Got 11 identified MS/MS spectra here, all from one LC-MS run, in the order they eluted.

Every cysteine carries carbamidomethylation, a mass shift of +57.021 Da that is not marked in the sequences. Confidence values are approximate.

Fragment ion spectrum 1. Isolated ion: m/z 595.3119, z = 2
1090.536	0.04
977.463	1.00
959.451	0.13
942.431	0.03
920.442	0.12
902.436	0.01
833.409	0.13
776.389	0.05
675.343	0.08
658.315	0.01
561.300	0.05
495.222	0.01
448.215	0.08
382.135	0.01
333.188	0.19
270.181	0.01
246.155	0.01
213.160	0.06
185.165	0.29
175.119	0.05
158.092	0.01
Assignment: VIGSGTNLDSAR
How sure: high
Other contenders: none close
Chemical formula: C48H84N16O19
Bonds covered: 10 of 11
Observed mass: 1188.609 Da
What each peak is: y1-NH3 158.092; y1 175.119; a2 185.165; b2 213.160; y2 246.155; b3 270.181; y3 333.188; y4 448.215; y5 561.300; y6-NH3 658.315; y6 675.343; y7 776.389; y8 833.409; y9-H2O 902.436; y9 920.442; y10-H2O 959.451; y10 977.463

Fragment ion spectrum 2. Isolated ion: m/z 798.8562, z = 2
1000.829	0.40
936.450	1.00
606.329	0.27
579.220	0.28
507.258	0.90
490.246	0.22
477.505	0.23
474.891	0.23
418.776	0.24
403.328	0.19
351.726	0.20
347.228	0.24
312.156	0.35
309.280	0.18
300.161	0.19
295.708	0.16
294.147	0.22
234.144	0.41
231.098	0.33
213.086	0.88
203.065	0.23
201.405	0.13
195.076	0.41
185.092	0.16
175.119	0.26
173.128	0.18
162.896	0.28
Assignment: ETVSDESDQVCLSK
How sure: fairly high
Other contenders: none close
Chemical formula: C63H105N17O29S
Bonds covered: 6 of 13
Observed mass: 1595.698 Da
What each peak is: int(SD) 203.065; b2-H2O 213.086; b2 231.098; y2 234.144; b3-H2O 312.156; y3 347.228; y4 507.258; y5 606.329; y8 936.450

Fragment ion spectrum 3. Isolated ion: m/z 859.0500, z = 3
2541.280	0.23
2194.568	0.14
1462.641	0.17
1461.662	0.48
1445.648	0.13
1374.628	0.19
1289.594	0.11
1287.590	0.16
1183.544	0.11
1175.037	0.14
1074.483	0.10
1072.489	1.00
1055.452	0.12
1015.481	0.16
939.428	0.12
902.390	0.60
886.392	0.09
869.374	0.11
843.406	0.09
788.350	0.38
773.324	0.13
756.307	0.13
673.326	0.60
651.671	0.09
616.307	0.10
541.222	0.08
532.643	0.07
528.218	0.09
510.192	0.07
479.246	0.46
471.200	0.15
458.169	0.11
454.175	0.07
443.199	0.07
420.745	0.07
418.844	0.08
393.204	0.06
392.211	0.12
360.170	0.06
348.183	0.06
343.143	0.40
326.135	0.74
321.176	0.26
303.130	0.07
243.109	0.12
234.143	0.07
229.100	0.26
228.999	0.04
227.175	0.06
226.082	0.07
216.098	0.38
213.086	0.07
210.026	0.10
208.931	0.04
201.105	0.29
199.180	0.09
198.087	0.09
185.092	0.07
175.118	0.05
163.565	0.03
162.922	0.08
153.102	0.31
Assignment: (ac)-ADPMNQSSQISSSQGLNDGHSASSK
How sure: high
Other contenders: none close
Chemical formula: C101H163N33O44S
Bonds covered: 14 of 24
Observed mass: 2574.128 Da
What each peak is: int(DP-CO) 185.092; int(QS-H2O) 198.087; int(PM-CO) 201.105; int(DP) 213.086; int(QS) 216.098; int(PM) 229.100; y2 234.143; int(NQ) 243.109; int(QSS) 303.130; y3 321.176; b3 326.135; int(PMN) 343.143; y4 392.211; int(DPMN) 458.169; int(PMNQ) 471.200; y5 479.246; y6 616.307; y7 673.326; y8 788.350; y17-NH3++ 843.406; y9 902.390; y10 1015.481; y11 1072.489; y12-NH3 1183.544; y13 1287.590; y14 1374.628; y15 1461.662

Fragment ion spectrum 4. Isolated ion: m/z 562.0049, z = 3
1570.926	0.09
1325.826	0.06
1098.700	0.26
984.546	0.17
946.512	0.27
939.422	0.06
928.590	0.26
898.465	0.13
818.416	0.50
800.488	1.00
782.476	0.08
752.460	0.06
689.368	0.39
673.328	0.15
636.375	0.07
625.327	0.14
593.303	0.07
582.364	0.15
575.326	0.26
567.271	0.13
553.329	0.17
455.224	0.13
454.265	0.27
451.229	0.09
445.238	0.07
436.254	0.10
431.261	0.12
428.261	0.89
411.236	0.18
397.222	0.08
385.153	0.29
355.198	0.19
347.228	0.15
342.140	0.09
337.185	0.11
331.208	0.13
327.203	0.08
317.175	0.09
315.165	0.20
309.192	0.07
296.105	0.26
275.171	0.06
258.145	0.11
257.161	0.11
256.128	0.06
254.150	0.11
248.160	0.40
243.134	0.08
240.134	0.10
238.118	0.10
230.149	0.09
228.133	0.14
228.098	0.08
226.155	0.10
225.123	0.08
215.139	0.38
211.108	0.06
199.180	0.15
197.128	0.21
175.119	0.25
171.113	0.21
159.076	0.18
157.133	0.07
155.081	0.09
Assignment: IGTSGGIGLKPGTVVVTK
How sure: fairly high
Other contenders: none close
Chemical formula: C75H134N20O23
Bonds covered: 8 of 17
Observed mass: 1682.993 Da
What each peak is: b2 171.113; y4-NH3++ 215.139; int(GGI) 228.133; y2-H2O 230.149; int(PGT-H2O) 238.118; int(GTV-H2O) 240.134; y2 248.160; b3-H2O 254.150; int(PGT) 256.128; int(GTV) 258.145; int(SGGI) 315.165; y3 347.228; int(PGTV) 355.198; int(PGTVV) 454.265; b6-H2O 455.224; b8-H2O 625.327; y8-H2O 782.476; y8 800.488; y9 928.590; y11 1098.700; y14 1325.826; y17 1570.926

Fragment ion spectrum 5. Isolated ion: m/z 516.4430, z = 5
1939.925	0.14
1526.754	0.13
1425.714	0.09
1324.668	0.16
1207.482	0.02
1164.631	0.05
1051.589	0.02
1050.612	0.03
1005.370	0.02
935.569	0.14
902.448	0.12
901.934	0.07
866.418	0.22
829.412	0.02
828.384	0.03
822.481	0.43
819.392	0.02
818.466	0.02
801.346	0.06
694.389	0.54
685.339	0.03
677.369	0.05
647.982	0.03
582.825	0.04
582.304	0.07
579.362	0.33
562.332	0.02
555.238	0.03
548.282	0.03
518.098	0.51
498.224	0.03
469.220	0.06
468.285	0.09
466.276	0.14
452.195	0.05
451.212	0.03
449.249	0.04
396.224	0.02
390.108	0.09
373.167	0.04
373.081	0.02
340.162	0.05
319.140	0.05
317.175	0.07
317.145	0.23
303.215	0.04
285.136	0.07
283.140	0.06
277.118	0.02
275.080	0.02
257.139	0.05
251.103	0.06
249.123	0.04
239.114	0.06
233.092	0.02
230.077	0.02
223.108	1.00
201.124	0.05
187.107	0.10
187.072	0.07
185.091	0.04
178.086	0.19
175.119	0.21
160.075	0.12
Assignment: SYDATTHFETTCNDIKDIYKR
How sure: high
Other contenders: none close
Chemical formula: C111H168N30O39S
Bonds covered: 15 of 20
Observed mass: 2577.179 Da
What each peak is: y1 175.119; int(DA) 187.072; a2 223.108; int(ND) 230.077; b2-H2O 233.092; int(TH) 239.114; int(FE-CO) 249.123; b2 251.103; int(HF-CO) 257.139; int(CN) 275.080; int(FE) 277.118; int(HF) 285.136; y2 303.215; int(TTH) 340.162; int(CND) 390.108; y3-NH3 449.249; y3 466.276; y7++ 468.285; y4-NH3 562.332; y4 579.362; y9++ 582.825; y5-NH3 677.369; y5 694.389; y13-H2O++ 819.392; y6 822.481; y14++ 901.934; y7 935.569; y8 1050.612; y9 1164.631; y10 1324.668; y11 1425.714; y12 1526.754; y15 1939.925

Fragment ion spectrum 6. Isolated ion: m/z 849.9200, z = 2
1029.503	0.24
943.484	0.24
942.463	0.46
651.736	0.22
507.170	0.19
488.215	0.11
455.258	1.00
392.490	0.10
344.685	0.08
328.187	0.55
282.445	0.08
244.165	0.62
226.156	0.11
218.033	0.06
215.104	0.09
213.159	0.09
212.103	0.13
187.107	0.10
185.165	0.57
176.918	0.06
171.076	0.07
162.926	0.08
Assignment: VIDVNESPNFEPNPK
How sure: fairly high
Other contenders: none close
Chemical formula: C75H115N19O26
Bonds covered: 6 of 14
Observed mass: 1697.825 Da
What each peak is: a2 185.165; int(DV-CO) 187.107; int(PN) 212.103; b2 213.159; int(DV) 215.104; y2-H2O 226.156; y2 244.165; b3 328.187; y4 455.258; int(PNFE) 488.215; y8 942.463; y9 1029.503

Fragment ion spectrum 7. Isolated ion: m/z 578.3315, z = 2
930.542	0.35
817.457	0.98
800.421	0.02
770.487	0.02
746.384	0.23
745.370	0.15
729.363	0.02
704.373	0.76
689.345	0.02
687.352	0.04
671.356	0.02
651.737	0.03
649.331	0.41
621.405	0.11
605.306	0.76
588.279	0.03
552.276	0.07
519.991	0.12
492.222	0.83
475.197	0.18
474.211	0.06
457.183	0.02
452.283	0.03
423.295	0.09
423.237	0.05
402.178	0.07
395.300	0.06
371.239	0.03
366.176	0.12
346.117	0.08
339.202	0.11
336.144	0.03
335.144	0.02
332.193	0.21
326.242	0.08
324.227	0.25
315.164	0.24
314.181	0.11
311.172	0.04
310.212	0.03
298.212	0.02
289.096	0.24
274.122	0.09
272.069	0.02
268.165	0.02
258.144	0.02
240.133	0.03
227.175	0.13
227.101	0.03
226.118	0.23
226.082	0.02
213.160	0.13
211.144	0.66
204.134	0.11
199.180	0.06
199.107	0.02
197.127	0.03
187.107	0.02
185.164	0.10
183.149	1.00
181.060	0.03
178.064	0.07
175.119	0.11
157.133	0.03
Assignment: GAPLLVICQGK
How sure: high
Other contenders: none close
Chemical formula: C51H90N14O14S
Bonds covered: 7 of 10
Observed mass: 1154.648 Da
What each peak is: int(PL-CO) 183.149; int(LV-CO) 185.164; y2-NH3 187.107; int(LL-CO) 199.180; y2 204.134; int(PL) 211.144; int(LV) 213.160; b3 226.118; int(LL) 227.175; int(IC) 274.122; int(CQ) 289.096; y3-H2O 314.181; y3-NH3 315.164; int(PLL) 324.227; int(LLV) 326.242; y3 332.193; b4 339.202; int(CQG) 346.117; int(ICQ) 402.178; int(PLLV) 423.295; b5 452.283; y4-H2O 474.211; y4-NH3 475.197; y4 492.222; y5-NH3 588.279; y5 605.306; y6-NH3 687.352; y6 704.373; y7 817.457; y8 930.542

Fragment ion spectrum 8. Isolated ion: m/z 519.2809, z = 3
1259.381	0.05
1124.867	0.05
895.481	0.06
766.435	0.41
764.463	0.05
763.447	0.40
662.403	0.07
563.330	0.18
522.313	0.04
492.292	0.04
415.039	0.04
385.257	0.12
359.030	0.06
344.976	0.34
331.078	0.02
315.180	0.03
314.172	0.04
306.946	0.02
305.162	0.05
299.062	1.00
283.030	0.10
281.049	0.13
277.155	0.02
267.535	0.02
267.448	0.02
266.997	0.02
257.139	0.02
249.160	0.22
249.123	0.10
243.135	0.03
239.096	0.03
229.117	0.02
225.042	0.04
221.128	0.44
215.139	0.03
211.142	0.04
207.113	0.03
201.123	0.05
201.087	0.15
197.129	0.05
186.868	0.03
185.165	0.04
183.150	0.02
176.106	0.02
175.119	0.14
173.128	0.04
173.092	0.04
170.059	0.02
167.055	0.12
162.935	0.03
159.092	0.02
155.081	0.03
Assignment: TFAEIVEPFHPIR
How sure: fairly high
Other contenders: none close
Chemical formula: C74H110N18O19
Bonds covered: 6 of 12
Observed mass: 1554.821 Da
What each peak is: y1 175.119; a2 221.128; b2 249.123; int(AEI) 314.172; y3 385.257; y4 522.313; y6 766.435; y7 895.481

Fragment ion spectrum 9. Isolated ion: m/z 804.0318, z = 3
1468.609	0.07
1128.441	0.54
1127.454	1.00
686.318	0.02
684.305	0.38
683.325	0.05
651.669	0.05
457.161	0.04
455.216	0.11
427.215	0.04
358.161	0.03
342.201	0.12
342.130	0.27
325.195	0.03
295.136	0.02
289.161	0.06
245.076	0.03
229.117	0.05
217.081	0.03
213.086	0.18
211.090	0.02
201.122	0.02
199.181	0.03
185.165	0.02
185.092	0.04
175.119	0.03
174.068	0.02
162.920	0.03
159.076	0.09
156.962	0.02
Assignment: SATDPDEIIDLIPACDHEENR
How sure: fairly high
Other contenders: none close
Chemical formula: C99H156N28O40S
Bonds covered: 5 of 20
Observed mass: 2409.074 Da
What each peak is: b2 159.076; y1 175.119; int(DP-CO) 185.092; int(ID-CO) 201.122; int(DP) 213.086; int(TD) 217.081; int(ID) 229.117; int(DE) 245.076; y2 289.161; int(PDE) 342.130; int(IID) 342.201; int(DEI) 358.161; int(PDEI) 455.216; int(PDEIID) 683.325; y5 684.305; y9 1127.454

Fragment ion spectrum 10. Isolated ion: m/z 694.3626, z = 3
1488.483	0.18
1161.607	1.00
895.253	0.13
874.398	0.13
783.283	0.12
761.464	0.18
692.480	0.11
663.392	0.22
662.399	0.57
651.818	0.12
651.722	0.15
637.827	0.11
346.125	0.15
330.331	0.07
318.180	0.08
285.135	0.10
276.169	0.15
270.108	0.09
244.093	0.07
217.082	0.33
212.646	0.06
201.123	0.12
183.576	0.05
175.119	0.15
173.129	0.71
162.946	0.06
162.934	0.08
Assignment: SISEEFKVPDGMVGFIIGR
How sure: fairly high
Other contenders: none close
Chemical formula: C94H149N23O28S
Bonds covered: 5 of 18
Observed mass: 2080.066 Da
What each peak is: a2 173.129; y1 175.119; b2 201.123; int(SE) 217.082; int(PDG) 270.108; int(FK) 276.169; int(GFI) 318.180; int(SEE) 346.125; y6 662.399; y7 761.464; y11 1161.607

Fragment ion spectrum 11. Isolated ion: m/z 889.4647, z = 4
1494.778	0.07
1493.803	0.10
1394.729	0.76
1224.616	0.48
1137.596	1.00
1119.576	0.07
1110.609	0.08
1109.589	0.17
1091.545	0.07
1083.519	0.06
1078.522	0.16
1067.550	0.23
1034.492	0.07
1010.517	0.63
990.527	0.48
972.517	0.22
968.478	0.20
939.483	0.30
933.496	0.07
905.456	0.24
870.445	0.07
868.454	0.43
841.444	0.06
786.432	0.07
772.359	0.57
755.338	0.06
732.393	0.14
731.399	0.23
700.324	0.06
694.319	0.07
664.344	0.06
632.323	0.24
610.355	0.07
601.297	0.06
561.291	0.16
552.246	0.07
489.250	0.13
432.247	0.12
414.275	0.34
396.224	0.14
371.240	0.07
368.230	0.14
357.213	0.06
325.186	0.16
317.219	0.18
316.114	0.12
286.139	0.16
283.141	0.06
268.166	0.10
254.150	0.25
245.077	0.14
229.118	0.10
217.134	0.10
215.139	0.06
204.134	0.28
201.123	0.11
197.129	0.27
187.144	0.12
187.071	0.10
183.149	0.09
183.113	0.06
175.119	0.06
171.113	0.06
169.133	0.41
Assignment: KLDGLTTGFGFPVGAATLADEVGIDVAAHVAEDLGK
How sure: high
Other contenders: none close
Chemical formula: C159H252N40O52
Bonds covered: 18 of 35
Observed mass: 3553.830 Da
What each peak is: int(PV-CO) 169.133; int(GL) 171.113; int(AD) 187.071; int(LT-CO) 187.144; int(PV) 197.129; int(LD-CO) 201.123; y2 204.134; int(LT) 215.139; int(LD) 229.118; int(DE) 245.077; int(PVG) 254.150; int(LDG) 286.139; int(ADE) 316.114; y3 317.219; int(PVGA) 325.186; b3 357.213; b4-H2O 396.224; y4 432.247; y5 561.291; b6-H2O 610.355; y6 632.323; y7 731.399; b8 786.432; y8 868.454; b9 933.496; y9 939.483; b10-H2O 972.517; b10 990.527; y10 1010.517; y11 1109.589; b11-H2O 1119.576; b11 1137.596; y12 1224.616; y14 1394.729; y15 1493.803

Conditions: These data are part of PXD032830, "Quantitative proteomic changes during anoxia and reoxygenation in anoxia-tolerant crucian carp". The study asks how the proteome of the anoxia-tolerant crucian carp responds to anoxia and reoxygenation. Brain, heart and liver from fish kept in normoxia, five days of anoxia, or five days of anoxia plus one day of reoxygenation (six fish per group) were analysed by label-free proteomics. The sample: organism: Carassius carassius. The peptides result from digestion with trypsin. MS instrument: Q Exactive.